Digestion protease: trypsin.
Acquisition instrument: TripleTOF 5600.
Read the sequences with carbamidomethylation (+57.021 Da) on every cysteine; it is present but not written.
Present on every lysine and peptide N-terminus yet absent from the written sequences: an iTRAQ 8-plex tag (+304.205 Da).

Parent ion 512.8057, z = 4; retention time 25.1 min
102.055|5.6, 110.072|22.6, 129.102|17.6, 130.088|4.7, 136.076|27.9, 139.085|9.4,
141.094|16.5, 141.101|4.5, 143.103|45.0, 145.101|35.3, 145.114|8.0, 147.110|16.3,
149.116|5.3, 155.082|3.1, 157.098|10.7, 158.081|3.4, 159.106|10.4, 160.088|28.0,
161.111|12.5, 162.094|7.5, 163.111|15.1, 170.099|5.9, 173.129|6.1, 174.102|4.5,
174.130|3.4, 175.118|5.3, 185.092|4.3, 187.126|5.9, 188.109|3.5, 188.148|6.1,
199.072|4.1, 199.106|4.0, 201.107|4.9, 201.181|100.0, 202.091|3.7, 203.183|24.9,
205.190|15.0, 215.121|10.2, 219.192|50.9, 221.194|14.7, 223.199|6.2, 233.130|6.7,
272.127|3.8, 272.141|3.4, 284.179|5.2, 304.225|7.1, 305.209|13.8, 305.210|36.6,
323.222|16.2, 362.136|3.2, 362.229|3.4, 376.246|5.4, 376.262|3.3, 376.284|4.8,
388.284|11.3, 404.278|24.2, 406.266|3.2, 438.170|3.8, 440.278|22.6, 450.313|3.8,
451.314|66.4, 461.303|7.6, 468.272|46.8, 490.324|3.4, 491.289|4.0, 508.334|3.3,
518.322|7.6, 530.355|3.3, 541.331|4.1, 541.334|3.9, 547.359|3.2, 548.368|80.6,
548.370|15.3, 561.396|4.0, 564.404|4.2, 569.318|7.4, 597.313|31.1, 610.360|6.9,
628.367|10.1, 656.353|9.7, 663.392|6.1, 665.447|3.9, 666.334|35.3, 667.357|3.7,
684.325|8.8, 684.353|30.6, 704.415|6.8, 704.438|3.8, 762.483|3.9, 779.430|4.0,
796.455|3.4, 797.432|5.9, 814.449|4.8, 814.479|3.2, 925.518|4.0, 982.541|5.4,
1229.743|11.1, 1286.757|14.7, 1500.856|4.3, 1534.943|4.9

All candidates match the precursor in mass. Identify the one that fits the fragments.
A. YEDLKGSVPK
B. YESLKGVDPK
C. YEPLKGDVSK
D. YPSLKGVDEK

Answer: B
Matching the b and y ions to the spectrum gives 5 for A, 10 for B, 3 for C and 2 for D.

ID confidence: 99%
Peak annotations: y1 (451.31), b1 (468.27), tag ion (305.21), b3-H2O (666.33), b2 (597.31), b3 (684.35), Imm-Y (136.08), a1 (440.28), y2 (548.37), b6 (1286.76), b5 (1229.74), a3 (656.35), a2 (569.32), y3 (663.39), b4 (797.43), Imm-E (102.06), b8 (1500.86), b4-H2O (779.43), y2-H2O (530.36)